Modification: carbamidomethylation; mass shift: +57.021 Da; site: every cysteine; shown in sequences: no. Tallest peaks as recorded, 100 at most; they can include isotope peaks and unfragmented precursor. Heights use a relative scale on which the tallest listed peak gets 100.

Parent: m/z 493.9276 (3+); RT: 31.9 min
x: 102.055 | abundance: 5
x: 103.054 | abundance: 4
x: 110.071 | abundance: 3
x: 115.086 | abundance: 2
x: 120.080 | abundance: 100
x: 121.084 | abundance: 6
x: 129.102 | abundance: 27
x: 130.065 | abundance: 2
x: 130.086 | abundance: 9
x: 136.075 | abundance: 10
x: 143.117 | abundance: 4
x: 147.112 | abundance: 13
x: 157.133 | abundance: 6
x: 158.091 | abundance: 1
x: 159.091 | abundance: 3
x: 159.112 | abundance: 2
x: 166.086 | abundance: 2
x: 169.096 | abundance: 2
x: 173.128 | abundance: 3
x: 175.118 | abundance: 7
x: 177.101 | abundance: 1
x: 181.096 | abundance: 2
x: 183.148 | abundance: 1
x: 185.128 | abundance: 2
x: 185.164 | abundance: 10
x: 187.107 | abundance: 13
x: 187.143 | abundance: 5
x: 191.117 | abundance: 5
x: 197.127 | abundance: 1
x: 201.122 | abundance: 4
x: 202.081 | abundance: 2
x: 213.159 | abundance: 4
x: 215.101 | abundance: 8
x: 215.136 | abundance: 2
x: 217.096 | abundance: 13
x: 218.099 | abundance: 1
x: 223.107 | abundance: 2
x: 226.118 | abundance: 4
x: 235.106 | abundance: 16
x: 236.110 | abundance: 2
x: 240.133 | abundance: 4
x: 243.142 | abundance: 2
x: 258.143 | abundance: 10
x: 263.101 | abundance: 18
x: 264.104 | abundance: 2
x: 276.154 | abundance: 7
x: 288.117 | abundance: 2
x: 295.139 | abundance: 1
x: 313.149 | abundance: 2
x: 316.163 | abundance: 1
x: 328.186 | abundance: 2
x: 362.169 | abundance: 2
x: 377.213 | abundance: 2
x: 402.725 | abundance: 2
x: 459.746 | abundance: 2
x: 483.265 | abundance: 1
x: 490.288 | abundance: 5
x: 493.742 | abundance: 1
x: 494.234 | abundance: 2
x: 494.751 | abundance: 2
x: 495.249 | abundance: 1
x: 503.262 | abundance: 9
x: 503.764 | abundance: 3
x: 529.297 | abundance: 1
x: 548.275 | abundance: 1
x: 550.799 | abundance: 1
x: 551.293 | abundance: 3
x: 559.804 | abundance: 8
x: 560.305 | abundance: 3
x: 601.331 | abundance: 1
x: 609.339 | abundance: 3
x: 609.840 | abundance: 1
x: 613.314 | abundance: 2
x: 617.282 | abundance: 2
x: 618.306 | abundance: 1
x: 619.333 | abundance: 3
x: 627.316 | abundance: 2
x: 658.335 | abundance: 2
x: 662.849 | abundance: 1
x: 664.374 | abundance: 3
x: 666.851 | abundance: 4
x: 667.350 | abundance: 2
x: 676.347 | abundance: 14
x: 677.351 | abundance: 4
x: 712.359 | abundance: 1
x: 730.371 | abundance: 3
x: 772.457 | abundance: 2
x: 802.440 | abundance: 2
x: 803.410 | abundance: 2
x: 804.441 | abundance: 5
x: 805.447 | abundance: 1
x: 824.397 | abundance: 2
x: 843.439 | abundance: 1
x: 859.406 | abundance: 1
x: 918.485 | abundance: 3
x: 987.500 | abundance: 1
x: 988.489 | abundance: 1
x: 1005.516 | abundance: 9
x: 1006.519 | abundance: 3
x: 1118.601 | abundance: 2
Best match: FDVLSNKGETIEK 0.99
Modifications: none | Elemental formula: C65H106N16O23 | Calculated monoisotopic mass: 1478.7617 Da | Error: -0.5 ppm | Matched intensity: 75% | Bond coverage: 11 of 12 | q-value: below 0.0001 | Precursor neutral mass: 1478.761 Da
Fragment matches:
- y(1), 147.112
- y(2), 276.154
- y(4), 490.288
- y(5), 619.333
- y(6), 676.347
- y(7), 804.441
- y(7)^2, 402.725
- y(8), 918.485
- y(8)^2, 459.746
- y(9), 1005.516
- y(9)^2, 503.262
- y(10), 1118.601
- y(10)^2, 559.804
- y(11)^2, 609.339
- y(12)^2, 666.851
- b(2), 263.101
- b(3), 362.169
- y(1)-H2O, 129.102
- y(1)-NH3, 130.086
- y(2)-H2O, 258.143
- y(2)-NH3^2, 130.065
- y(6)-H2O, 658.335
- y(9)-H2O, 987.500
- y(9)-NH3, 988.489
- y(10)-H2O^2, 550.799
- y(10)-NH3^2, 551.293
- b(8)-H2O, 843.439
- a(2), 235.106
- int LS-CO, 173.128
- int VL-CO, 185.164
- int DV-CO, 187.107
- int TI-CO, 187.143
- int TI-H2O, 197.127
- int LS, 201.122
- int SN, 202.081
- int VL, 213.159
- int DV, 215.101
- int TI, 215.136
- int NK, 243.142
- int GET, 288.117
- int DVL, 328.186
- imm(E), 102.055
- imm(F), 120.080
- imm(F) iso1, 121.084
- a(2) iso1, 236.110
- b(2) iso1, 264.104
- y(9)^2 iso1, 503.764
- y(10)^2 iso1, 560.305
- y(11)^2 iso1, 609.840
- y(12)^2 iso1, 667.350
- y(6) iso1, 677.351
- y(7) iso1, 805.447
- y(9) iso1, 1006.519

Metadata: The sample analysed here came from Phaeodactylum tricornutum. Recorded for this sample: material: cells. The digesting enzyme was trypsin. Instrument | Q Exactive Plus.